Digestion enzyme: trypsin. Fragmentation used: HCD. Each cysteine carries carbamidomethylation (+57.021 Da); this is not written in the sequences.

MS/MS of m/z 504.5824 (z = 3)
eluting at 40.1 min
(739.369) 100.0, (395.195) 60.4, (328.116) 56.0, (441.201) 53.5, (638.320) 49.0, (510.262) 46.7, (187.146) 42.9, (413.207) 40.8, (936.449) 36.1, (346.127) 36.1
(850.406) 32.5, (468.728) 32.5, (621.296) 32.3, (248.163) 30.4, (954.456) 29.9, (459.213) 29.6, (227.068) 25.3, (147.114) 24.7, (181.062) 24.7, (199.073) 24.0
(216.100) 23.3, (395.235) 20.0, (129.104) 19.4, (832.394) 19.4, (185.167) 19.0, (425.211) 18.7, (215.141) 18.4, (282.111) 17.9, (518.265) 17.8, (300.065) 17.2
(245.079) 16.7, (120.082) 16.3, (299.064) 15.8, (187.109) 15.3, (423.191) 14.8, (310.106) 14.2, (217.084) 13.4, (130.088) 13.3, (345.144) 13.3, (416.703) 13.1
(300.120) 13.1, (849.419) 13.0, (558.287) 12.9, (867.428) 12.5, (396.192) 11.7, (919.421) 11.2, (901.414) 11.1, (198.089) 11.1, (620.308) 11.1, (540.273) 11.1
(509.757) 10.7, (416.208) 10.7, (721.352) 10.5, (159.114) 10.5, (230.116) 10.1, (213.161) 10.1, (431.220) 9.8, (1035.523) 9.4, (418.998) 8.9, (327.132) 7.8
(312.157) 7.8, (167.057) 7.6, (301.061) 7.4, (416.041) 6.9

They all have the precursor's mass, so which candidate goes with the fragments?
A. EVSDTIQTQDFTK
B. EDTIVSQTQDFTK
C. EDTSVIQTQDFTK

B; EDTIVSQTQDFTK.

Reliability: 0.99
Fragment assignments: imm(F) (120.082), y1-H2O (129.104), y1-NH3 (130.088), y1 (147.114), internal VS-CO (159.114), internal IV-CO (185.167), internal VS (187.109), internal TI-CO (187.146), internal SQ-H2O (198.089), internal IV (213.161), internal TI (215.141), internal SQ (216.100), a2 (217.084), b2-H2O (227.068), internal QT (230.116), b2 (245.079), y2 (248.163), internal TQD-H2O (327.132), b3-H2O (328.116), internal TQD (345.144), b3 (346.127), y3 (395.235), y7-H2O^2 (425.211), a4 (431.220), b4-H2O (441.201), b4 (459.213), y8-H2O^2 (468.728), y4 (510.262), y9-H2O^2 (518.265), b5-H2O (540.273), b5 (558.287), y5-H2O (620.308), y5-NH3 (621.296), y5 (638.320), y6-H2O (721.352), y6 (739.369), y7-H2O (849.419), y7-NH3 (850.406), y7 (867.428), y8-H2O (936.449), y8 (954.456), y9-H2O (1035.523)